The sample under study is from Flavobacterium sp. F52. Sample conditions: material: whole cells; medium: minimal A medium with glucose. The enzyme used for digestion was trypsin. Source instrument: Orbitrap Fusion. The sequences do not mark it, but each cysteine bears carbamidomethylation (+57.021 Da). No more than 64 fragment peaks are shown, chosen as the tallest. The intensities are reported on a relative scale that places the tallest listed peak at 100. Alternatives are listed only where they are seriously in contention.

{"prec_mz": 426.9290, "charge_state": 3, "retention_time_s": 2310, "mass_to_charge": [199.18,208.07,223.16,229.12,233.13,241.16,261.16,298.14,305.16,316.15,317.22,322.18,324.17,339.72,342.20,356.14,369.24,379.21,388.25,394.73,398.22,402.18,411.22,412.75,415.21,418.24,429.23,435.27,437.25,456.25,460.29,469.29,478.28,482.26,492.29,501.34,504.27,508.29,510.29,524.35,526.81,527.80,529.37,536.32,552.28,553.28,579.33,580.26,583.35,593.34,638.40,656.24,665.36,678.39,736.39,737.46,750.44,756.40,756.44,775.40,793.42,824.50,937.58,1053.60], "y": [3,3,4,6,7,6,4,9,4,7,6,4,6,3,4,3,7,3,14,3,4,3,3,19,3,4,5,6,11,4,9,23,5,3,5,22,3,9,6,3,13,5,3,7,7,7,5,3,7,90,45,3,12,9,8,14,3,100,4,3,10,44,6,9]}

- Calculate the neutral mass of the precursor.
  In daltons, 1277.765, from (m/z − 1.00728) × 3.

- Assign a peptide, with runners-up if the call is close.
  LIDLSVHIAGLK (99%)

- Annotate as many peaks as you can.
  199.18: a(2)
298.14: internal DLS-18
316.15: internal DLS
317.22: y(3)
322.18: internal HIA
324.17: internal SVH
342.20: b(3)
369.24: y(7)^2
379.21: internal HIAG
388.25: y(4)
412.75: y(8)^2
429.23: internal IDLS
437.25: internal LSVH
460.29: y(9)-18^2
469.29: y(9)^2
501.34: y(5)
510.29: b(10)^2
526.81: y(10)^2
583.35: y(11)^2
638.40: y(6)
737.46: y(7)
824.50: y(8)
937.58: y(9)